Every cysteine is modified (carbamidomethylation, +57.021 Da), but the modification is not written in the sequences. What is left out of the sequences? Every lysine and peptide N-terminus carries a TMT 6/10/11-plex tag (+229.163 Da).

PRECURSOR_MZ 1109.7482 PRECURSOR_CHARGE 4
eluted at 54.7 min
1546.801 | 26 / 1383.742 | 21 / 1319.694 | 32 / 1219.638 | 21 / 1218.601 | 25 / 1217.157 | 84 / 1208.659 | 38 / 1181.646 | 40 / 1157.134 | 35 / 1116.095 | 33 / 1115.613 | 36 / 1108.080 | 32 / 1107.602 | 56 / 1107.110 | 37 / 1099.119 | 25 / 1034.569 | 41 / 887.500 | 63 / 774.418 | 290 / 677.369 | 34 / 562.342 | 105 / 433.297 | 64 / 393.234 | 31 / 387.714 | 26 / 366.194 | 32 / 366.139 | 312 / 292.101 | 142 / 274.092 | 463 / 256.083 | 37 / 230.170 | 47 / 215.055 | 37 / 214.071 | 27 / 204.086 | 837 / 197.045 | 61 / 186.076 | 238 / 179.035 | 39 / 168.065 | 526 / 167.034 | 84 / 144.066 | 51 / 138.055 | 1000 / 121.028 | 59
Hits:
1. YLGNATAIFFLPDEGK plus an N-glycan near 2222 Da; its composition is open, probability 90%
Neutral mass: 4434.964 Da
Marked peaks: y2 433.297, y3 562.342, y5 774.418, y5++ 387.714, y6 887.500, y7 1034.569, y8 1181.646, b1 393.234, b4 677.369, ox HexNAc fragment 138.055, ox HexNAc fragment 144.066, ox HexNAc-2H2O 168.065, ox HexNAc-H2O 186.076, ox HexNAc 204.086, ox NeuAc-H2O 274.092, ox NeuAc 292.101, ox HexHexNAc 366.139, Y0++ 1107.602, Y2+Fuc++ 1383.742, cleaved tag 230.170

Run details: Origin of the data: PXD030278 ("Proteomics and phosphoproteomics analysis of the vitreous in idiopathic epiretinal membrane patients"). The analysed material came from Homo sapiens. Experimental condition: material: vitreous humor. Proteolytic enzyme: trypsin. The instrument was Orbitrap Exploris 480, and the fragmentation method was HCD.